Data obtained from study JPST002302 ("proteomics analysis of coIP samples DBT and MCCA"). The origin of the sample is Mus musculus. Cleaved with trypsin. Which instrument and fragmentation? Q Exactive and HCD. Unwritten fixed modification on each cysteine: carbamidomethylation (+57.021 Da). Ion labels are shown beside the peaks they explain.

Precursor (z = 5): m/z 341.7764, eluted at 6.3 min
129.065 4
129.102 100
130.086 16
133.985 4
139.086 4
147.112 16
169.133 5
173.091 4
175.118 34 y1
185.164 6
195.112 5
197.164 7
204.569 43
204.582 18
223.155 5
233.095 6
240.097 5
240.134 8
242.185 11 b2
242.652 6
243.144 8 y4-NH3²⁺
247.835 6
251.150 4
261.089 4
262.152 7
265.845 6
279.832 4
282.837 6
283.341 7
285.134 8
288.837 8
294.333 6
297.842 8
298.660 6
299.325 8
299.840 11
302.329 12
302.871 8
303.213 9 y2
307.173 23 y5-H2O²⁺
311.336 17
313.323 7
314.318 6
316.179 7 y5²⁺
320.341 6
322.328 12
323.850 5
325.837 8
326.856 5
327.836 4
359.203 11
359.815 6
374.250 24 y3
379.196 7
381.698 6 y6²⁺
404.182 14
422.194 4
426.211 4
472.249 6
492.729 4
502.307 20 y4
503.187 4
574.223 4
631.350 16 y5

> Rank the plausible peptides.
KLAEKDEEMEQAKR (confidence 0.99)

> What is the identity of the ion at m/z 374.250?
The m/z 374.250 peak is y3, meaning the last 3 residues (AKR), charge 1+.

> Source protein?
Myosin-6 (Myh6, Q02566), residues 1577 to 1590 (shared; other genes: 1).